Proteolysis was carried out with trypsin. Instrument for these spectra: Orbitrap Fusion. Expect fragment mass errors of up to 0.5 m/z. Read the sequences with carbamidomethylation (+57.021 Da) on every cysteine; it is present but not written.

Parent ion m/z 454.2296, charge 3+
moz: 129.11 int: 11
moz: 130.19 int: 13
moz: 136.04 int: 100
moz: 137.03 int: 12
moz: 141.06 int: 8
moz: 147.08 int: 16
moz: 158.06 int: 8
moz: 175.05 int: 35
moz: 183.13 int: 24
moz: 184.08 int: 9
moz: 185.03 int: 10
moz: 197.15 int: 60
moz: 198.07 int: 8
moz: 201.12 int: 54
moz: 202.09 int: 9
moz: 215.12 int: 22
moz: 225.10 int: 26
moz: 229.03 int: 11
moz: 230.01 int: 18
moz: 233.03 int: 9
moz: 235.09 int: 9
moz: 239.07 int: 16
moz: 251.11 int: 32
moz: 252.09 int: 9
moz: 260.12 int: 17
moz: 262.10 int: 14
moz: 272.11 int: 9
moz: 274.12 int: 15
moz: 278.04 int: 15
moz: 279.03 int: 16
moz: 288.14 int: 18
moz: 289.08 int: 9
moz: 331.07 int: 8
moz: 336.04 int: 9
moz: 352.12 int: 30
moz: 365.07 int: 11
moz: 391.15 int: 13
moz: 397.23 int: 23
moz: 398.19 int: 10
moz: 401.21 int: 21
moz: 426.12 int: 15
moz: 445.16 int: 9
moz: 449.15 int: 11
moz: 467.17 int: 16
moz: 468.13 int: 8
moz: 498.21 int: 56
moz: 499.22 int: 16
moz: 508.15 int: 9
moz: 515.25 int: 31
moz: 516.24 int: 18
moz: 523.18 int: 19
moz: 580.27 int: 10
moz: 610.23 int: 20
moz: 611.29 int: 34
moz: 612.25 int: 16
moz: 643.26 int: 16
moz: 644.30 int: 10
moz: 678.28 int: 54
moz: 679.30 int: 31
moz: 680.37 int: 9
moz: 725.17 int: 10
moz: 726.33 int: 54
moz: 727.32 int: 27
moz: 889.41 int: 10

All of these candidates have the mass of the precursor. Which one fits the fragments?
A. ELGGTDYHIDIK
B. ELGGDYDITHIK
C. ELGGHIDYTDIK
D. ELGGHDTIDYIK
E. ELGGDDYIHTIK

Result: B, ELGGDYDITHIK.

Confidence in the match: 99%
Marked peaks: y(1) 147.08, y(2) 260.12, y(3) 397.23, y(4) 498.21, y(5) 611.29, y(6) 726.33, y(7) 889.41, y(7)^2 445.16, b(2)-H2O 225.10, a(2) 215.12, a(3) 272.11, imm(Y) 136.04, y(4) M+1 499.22, y(5) M+1 612.25, y(6) M+1 727.32